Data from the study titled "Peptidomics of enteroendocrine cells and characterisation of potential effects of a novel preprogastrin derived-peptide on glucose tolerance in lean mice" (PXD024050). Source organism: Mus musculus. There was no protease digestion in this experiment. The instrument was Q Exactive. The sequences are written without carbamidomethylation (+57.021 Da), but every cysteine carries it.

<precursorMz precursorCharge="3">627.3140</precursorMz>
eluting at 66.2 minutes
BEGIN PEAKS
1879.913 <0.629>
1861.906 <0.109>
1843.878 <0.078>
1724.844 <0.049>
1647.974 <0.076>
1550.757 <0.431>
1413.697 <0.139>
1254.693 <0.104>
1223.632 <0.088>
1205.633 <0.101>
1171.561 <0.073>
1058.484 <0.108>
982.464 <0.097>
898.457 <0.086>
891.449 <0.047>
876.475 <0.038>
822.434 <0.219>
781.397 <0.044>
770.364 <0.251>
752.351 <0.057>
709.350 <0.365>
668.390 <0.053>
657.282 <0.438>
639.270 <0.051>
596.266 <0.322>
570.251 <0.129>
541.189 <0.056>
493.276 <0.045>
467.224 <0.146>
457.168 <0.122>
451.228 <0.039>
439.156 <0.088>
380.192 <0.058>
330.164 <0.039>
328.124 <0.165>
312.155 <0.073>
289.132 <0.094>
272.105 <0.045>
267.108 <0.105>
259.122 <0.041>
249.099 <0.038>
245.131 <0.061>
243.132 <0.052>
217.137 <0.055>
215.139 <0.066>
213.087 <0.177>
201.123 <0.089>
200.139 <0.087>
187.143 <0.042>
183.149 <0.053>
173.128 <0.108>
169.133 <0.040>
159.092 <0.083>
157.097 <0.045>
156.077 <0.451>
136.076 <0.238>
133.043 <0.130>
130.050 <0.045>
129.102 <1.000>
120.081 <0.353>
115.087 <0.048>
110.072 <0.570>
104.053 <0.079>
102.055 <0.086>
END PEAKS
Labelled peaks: 102.055: a1 | 110.072: imm. H | 130.050: b1 | 133.043: imm. C(cam) | 156.077: y1 | 173.128: internal-TV-CO | 201.123: internal-TV | 213.087: b2-H2O | 215.139: internal-EI-CO | 243.132: internal-EI | 249.099: internal-HE-H2O | 267.108: internal-HE | 289.132: internal-CK | 312.155: b3-H2O | 328.124: y3 | 330.164: b3 | 380.192: internal-HEI | 439.156: y4-H2O | 457.168: y4 | 467.224: b4 | 493.276: internal-HEIL | 570.251: y5 | 596.266: b5 | 639.270: y6-H2O | 657.282: y6 | 709.350: b6 | 752.351: y7-H2O | 770.364: y7 | 822.434: b7 | 898.457: y8 | 982.464: b8 | 1058.484: y9 | 1171.561: y10 | 1205.633: b10-H2O | 1223.632: b10 | 1413.697: y12 | 1550.757: y13 | 1724.844: b15 | 1879.913: p
Best candidate: (+42.01)-STVHEILCKLSLEGDH (firm, 99%)
PTMs: acetylation on the N-terminus
Elemental formula: C80H130N22O28S
Calculated mass: 1878.9146 Da
Precursor error: +3.0 ppm
Intensity explained: 69%
Source protein: Annexin A2 (Anxa2, P07356)
Protein positions: 2-17
Protein's organism: Mus musculus
Precursor neutral mass: 1878.920 Da
Order not fixed by the main ion series: T2-V3, G14-D15